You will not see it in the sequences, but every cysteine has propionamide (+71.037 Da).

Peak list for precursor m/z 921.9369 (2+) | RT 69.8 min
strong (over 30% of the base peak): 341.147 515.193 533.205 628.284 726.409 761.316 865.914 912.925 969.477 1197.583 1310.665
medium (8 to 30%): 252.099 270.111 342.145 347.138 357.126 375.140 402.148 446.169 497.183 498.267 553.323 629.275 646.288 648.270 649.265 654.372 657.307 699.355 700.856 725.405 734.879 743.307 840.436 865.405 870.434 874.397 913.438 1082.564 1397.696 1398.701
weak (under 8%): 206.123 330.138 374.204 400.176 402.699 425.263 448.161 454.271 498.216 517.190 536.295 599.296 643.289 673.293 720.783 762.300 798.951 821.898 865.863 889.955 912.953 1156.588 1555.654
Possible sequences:
1. (+42.01)-ASCASIDIEDATQHLR: 0.99
Modifications: acetylation on the N-terminus
Chemical formula: C75H123N23O29S
Theoretical neutral mass: 1841.8578 Da
Matched intensity: 66%
Species: Homo sapiens
Order not fixed by the main ion series: L15-R16
Interpreted peaks: 347.14: a3, 357.13: b3-H2O, 375.14: b3, 425.26: y3, 446.17: b4, 515.19: b5-H2O, 533.21: b5, 536.30: y4-NH3, 553.32: y4, 599.30: y10²⁺, 628.28: b6-H2O, 646.29: b6, 654.37: y5, 699.36: y12²⁺, 725.41: y6, 734.88: y13²⁺, 743.31: b7-H2O, 761.32: b7, 821.90: y14²⁺, 840.44: y7, 865.41: y15²⁺, 874.40: b8, 912.93: precursor-H2O²⁺, 913.44: precursor-NH3²⁺, 969.48: y8, 1082.56: y9, 1197.58: y10, 1310.67: y11, 1397.70: y12, 1398.70: y12 M+1, 1555.65: b14

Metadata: This one is from Homo sapiens. Sample conditions: material: cerebral cortex; clinical group: chronic traumatic encephalopathy; extract: sarkosyl-insoluble fraction. Digest: trypsin. Spectrometer: timsTOF Pro.